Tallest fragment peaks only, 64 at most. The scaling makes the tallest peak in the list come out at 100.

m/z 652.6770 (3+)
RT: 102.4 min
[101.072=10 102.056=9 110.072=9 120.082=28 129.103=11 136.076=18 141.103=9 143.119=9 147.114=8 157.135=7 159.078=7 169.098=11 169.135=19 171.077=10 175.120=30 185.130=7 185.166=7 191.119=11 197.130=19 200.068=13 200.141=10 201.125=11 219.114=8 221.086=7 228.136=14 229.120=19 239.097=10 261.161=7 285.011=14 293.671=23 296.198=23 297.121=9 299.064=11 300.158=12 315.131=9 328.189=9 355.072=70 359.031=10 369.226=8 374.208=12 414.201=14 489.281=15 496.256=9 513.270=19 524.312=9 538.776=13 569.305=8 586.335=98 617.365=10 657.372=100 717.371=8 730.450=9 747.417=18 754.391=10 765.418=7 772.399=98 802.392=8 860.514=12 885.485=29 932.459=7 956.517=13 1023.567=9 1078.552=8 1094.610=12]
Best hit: (+43.01)-SSPVVIDASTAIDAPSNLR 99%
Molecular formula: C82H138N24O31
Theoretical neutral mass: 1954.9960 Da
Mass error: +6.7 ppm
Share of listed intensity explained: 62%
Cleavages seen: 10 of 18
From protein: Fibronectin (FN1, P02751)
Protein positions: 1983-2001
Measured neutral mass: 1955.009 Da
Order not shown by the fragments: S1-P3, I6-T10, S16-L18
Fragment matches: 175.120 [y(1)], 489.281 [y(4)], 586.335 [y(5)], 293.671 [y(5)^2], 657.372 [y(6)], 772.399 [y(7)], 885.485 [y(8)], 956.517 [y(9)], 315.131 [b(3)], 414.201 [b(4)], 513.270 [b(5)], 569.305 [y(5)-NH3], 754.391 [y(7)-H2O], 200.068 [b(2)-H2O], 297.121 [b(3)-H2O], 141.103 [int. AP-CO], 157.135 [int. AI-CO], 159.078 [int. AS], 169.098 [int. AP], 169.135 [int. PV-CO], 185.130 [int. AI], 197.130 [int. PV], 200.141 [int. NL-CO], 201.125 [int. ID-CO], 228.136 [int. NL], 229.120 [int. ID], 296.198 [int. PVV], 300.158 [int. IDA], 328.189 [int. VID], 524.312 [int. PVVID]

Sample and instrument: The sample was prepared from Homo sapiens. Peptides were produced with trypsin as the protease. Peptides were fragmented with HCD.